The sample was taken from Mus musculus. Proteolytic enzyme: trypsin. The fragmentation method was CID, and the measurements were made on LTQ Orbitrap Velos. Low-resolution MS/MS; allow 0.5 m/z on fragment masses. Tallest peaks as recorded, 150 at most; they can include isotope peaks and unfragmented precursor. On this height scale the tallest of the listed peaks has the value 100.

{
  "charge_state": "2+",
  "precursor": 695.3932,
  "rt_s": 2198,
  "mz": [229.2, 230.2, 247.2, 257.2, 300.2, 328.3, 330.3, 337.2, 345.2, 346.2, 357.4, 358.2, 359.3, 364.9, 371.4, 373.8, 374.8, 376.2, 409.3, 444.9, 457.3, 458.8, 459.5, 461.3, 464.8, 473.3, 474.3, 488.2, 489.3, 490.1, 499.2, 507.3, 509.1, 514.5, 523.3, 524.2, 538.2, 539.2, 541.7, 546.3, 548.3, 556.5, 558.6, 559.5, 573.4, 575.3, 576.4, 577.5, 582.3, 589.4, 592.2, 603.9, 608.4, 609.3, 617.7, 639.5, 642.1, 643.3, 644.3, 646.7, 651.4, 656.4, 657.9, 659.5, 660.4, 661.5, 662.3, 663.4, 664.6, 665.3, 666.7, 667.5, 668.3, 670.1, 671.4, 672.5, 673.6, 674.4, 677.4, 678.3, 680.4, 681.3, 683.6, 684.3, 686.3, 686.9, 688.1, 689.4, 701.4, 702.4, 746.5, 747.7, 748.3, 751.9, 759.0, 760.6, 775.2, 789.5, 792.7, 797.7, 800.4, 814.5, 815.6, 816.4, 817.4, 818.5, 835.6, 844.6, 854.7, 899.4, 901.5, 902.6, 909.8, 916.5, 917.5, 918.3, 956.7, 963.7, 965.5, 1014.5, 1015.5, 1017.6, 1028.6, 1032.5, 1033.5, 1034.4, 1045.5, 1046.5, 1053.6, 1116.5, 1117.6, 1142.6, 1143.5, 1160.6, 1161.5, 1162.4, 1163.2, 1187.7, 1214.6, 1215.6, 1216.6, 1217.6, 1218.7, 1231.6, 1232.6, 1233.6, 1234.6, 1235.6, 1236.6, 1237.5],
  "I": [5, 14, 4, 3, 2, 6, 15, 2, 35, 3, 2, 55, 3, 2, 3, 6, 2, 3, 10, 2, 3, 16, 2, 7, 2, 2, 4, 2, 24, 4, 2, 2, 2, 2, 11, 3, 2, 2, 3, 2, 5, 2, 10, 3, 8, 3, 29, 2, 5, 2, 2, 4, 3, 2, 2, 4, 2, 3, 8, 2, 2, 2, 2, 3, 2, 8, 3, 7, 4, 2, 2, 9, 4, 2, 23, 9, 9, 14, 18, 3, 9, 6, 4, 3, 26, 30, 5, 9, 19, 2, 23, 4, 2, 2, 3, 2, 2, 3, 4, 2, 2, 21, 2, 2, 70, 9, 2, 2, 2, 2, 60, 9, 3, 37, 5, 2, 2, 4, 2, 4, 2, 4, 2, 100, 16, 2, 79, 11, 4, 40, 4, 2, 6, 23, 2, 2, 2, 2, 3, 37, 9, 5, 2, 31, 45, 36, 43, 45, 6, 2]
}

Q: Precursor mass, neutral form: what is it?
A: The neutral mass is 1388.772 Da, from (m/z − 1.00728) × 2.

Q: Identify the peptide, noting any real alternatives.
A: [TMT6plex]-QMSLGAVEAVR 99%

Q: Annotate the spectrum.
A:
- 1032.5: y10
- 1045.5: b8
- 817.4: b6
- 901.5: y9
- 358.2: b1
- 1116.5: b9
- 916.5: b7
- 1215.6: b10
- 345.2: y3
- 576.4: b3
- 686.3: p-H2O++
- 489.3: b2
- 671.4: b4-H2O
- 746.5: b5
- 814.5: y8
- 701.4: y7
- 1033.5: y10 13C
- 330.3: a1
- 1046.5: b8 13C
- 902.6: y9 13C
- 1216.6: b10 13C
- 818.5: b6 13C
- 689.4: b4
- 672.5: b4-H2O 13C
- 644.3: y6
- 573.4: y5
- 661.5: a4
- 461.3: a2
- 328.3: y3-NH3
- 548.3: a3
- 917.5: b7 13C
- 1014.5: y10-H2O
- 474.3: y4
- 490.1: b2 13C
- 1117.6: b9 13C
- 789.5: a6
- 257.2: y2-NH3
- 457.3: y4-NH3
- 359.3: b1 13C
- 899.4: b7-NH3
- 815.6: y8 13C
- 702.4: y7 13C
- 577.5: b3 13C

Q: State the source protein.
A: Mitochondrial glutathione transporter SLC25A39 (Slc25a39, Q9D8K8), residues 284 to 294.

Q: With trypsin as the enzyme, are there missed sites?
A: No.

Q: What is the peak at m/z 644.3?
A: The annotation at m/z 644.3 is y6, which stands for the last 6 residues (AVEAVR), charge 1+.